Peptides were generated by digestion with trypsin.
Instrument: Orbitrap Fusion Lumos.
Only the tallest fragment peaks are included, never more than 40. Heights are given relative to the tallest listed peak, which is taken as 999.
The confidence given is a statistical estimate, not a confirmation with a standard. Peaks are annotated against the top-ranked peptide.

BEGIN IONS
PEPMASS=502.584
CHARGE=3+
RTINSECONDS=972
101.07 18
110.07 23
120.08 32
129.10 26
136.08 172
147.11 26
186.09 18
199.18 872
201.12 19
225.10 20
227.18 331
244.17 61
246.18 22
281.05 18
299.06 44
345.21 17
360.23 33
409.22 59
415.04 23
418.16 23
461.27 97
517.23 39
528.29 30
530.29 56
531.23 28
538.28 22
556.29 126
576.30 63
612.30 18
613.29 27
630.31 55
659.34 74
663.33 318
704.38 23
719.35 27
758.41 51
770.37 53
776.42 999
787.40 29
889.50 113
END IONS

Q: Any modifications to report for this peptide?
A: No modification to report.

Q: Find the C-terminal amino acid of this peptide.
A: K, lysine.

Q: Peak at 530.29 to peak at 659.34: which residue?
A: gap=129.05; residue=glutamate (E); residue mass=129.04

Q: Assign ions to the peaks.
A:
- 147.11: y1 +K
- 244.17: y2 +P
- 345.21: y3 +T
- 530.29: y5 +GQ
- 659.34: y6 +E
- 787.40: y7 +Q
- 225.10: b2 +HS
- 409.22: b4 +LA
- 556.29: b5 +F
- 719.35: b6 +Y
- 129.10: y1-H2O
- 770.37: y7-NH3
- 538.28: b5-H2O
- 528.29: a5
- 101.07: Imm-Q
- 110.07: Imm-H
- 120.08: Imm-F
- 136.08: Imm-Y

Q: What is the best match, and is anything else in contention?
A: HSLAFYQEGQTPK, probability 0.99
Looks chimeric with: IILSDTNVK [z=2] - b2 227.18, y2 246.18, y3 360.23, y4 461.27, y5 576.30, y6 663.33, y7 776.42, y8 889.50